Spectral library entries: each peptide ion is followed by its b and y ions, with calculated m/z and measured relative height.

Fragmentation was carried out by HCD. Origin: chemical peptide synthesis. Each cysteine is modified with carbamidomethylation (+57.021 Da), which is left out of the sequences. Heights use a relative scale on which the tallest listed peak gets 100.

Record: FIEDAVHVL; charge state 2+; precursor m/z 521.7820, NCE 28
132.102 4 y(1)+
231.170 3 y(2)+
261.160 32 b(2)+
368.229 26 y(3)+
406.701 5 b(7)++
448.248 4 y(8)++
467.298 5 y(4)+
505.229 2 b(4)+
538.335 8 y(5)+
653.362 19 y(6)+
675.335 1 b(6)+
782.404 100 y(7)+
812.394 4 b(7)+
895.488 12 y(8)+

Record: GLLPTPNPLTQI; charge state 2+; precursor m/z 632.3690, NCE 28
132.102 18 y(1)+
171.113 39 b(2)+
260.160 17 y(2)+
284.197 41 b(3)+
361.208 18 y(3)+
381.250 6 b(4)+
571.345 46 y(5)+
685.388 6 y(6)+
693.393 13 b(7)+
782.441 47 y(7)+
883.488 12 y(8)+
903.530 15 b(9)+
980.541 100 y(9)+
1004.578 15 b(10)+
1132.636 9 b(11)+

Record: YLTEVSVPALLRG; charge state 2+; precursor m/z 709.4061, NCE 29
232.140 2 y(2)+
277.155 30 b(2)+
313.703 1 y(6)++
345.224 3 y(3)+
378.202 12 b(3)+
458.309 2 y(4)+
507.245 11 b(4)+
529.346 2 y(5)+
571.332 2 y(11)++
606.313 6 b(5)+
626.398 100 y(6)+
693.345 3 b(6)+
725.467 20 y(7)+
812.499 87 y(8)+
911.567 36 y(9)+
1040.610 20 y(10)+
1141.658 41 y(11)+
1254.742 2 y(12)+

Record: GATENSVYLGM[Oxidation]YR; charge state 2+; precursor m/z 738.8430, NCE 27
175.119 11 y(1)+
230.114 13 b(3)+
338.182 8 y(2)+
359.156 5 b(4)+
473.199 3 b(5)+
485.218 5 y(3)+
542.239 57 y(4)+
560.231 6 b(6)+
655.323 37 y(5)+
659.299 4 b(7)+
818.387 100 y(6)+
917.455 35 y(7)+
1004.487 35 y(8)+
1118.530 33 y(9)+
1247.573 8 y(10)+

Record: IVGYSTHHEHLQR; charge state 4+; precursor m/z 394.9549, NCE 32
175.119 34 y(1)+
213.160 14 b(2)+
277.164 10 y(4)++
303.178 25 y(2)+
319.499 5 y(7)+++
341.685 3 y(5)++
353.181 3 y(8)+++
382.192 10 y(9)+++
410.215 59 y(6)++
416.262 36 y(3)+
436.546 8 y(10)+++
455.553 5 y(11)+++
478.744 73 y(7)++
529.268 27 y(8)++
553.320 58 y(4)+
572.784 100 y(9)++
654.316 15 y(10)++
682.363 61 y(5)+
682.826 51 y(11)++
819.422 81 y(6)+
956.481 10 y(7)+
1057.529 2 y(8)+

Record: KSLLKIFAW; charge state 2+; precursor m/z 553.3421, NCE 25
205.097 100 y(1)+
276.134 60 y(2)+
442.302 40 b(4)+
451.297 40 b(8)++
664.382 20 y(5)+
777.466 20 y(6)+
830.550 40 b(7)+
890.550 40 y(7)+
901.587 80 b(8)+
977.582 100 y(8)+

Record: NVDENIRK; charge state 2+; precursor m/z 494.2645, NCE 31
147.113 2 y(1)+
214.119 15 b(2)+
303.214 2 y(2)+
329.146 3 b(3)+
330.195 2 y(5)++
387.709 9 y(6)++
416.298 2 y(3)+
437.243 12 y(7)++
530.341 9 y(4)+
659.383 18 y(5)+
774.410 100 y(6)+
841.416 1 b(7)+
873.479 4 y(7)+

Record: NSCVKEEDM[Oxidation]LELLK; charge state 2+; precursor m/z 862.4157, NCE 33
147.113 62 y(1)+
202.082 29 b(2)+
260.197 67 y(2)+
362.113 100 b(3)+
373.281 40 y(3)+
461.181 21 b(4)+
481.698 6 b(8)++
502.324 21 y(4)+
555.216 28 b(9)++
611.758 13 b(10)++
615.408 6 y(5)+
632.329 8 y(10)++
676.279 16 b(11)++
681.863 4 y(11)++
718.319 16 b(6)+
732.821 2 b(12)++
761.878 16 y(12)++
762.443 14 y(6)+
805.394 7 y(13)++
847.361 13 b(7)+
877.470 8 y(7)+
962.388 21 b(8)+
1006.513 16 y(8)+
1109.424 13 b(9)+
1135.555 29 y(9)+
1222.508 6 b(10)+
1263.650 30 y(10)+
1351.550 13 b(11)+
1362.719 8 y(11)+
1464.635 6 b(12)+
1522.749 2 y(12)+

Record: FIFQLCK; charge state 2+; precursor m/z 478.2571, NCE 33
147.113 15 y(1)+
261.160 21 b(2)+
307.143 59 y(2)+
348.181 3 y(5)++
408.228 1 b(3)+
420.228 48 y(3)+
536.287 3 b(4)+
548.286 21 y(4)+
695.354 100 y(5)+

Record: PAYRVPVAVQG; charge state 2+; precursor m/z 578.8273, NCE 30
169.097 8 b(2)+
204.098 58 y(2)+
294.169 2 b(5)++
303.166 11 y(3)+
342.695 9 b(6)++
374.203 2 y(4)+
392.229 24 b(7)++
427.748 88 b(8)++
477.282 26 b(9)++
488.262 8 b(4)+
541.311 12 b(10)++
570.325 9 y(6)+
587.330 13 b(5)+
684.383 1 b(6)+
783.451 25 b(7)+
854.488 100 b(8)+
953.557 90 b(9)+
988.557 5 y(9)+
1059.595 3 y(10)+